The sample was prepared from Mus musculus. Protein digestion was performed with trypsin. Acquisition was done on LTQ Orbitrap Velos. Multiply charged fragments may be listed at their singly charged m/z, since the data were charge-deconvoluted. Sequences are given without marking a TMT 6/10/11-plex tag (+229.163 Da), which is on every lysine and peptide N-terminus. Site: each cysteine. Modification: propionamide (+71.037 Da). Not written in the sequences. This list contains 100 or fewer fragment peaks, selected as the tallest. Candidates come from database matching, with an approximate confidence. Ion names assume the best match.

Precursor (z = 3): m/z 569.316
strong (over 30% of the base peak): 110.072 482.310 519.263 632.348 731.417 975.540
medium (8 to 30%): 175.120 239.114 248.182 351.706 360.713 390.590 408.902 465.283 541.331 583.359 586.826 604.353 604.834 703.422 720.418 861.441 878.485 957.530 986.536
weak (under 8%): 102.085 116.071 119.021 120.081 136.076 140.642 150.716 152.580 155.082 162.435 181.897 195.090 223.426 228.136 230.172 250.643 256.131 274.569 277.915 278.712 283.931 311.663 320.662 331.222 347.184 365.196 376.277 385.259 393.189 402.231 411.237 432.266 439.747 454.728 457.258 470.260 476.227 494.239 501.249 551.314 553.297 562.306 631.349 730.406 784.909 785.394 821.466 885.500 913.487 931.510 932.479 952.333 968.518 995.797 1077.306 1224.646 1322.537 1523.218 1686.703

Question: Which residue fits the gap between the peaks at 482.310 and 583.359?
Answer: Between the peaks lies a gap of 101.049, matching threonine (T), for which the residue mass is 101.048.

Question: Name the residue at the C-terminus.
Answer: Arginine (R).

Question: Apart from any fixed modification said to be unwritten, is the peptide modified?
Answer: Nope.

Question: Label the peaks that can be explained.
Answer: imm H (110.072), int PG (155.082), y1 (175.120), cleaved tag (230.172), int TH (239.114), int PGT (256.131), y6-H2O^2 (351.706), y6^2 (360.713), y3 (385.259), int PGTH (393.189), y7-H2O^2 (402.231), y7^2 (411.237), y8^2 (439.747), y4-NH3 (465.283), y4 (482.310), int PGTHT (494.239), b3-H2O (501.249), b3 (519.263), b9-H2O^2 (553.297), b9^2 (562.306), y5 (583.359), a4 (604.353), b4 (632.348), a5 (703.422), y6 (720.418), b5 (731.417), y7 (821.466), y8 (878.485), y9-H2O (957.530), y9 (975.540), b8 (986.536), b10 (1224.646)

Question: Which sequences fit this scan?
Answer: SDSLVPGTHTPPIR - 0.90

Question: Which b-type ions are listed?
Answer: b3, b4, b5, b8, b9 and b10.

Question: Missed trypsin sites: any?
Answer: Zero.

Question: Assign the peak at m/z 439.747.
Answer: Peak at m/z 439.747, assigned y8^2: the last 8 residues (GTHTPPIR), charge 2+.

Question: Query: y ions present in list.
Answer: y1, y3, y4, y5, y6, y7, y8 and y9.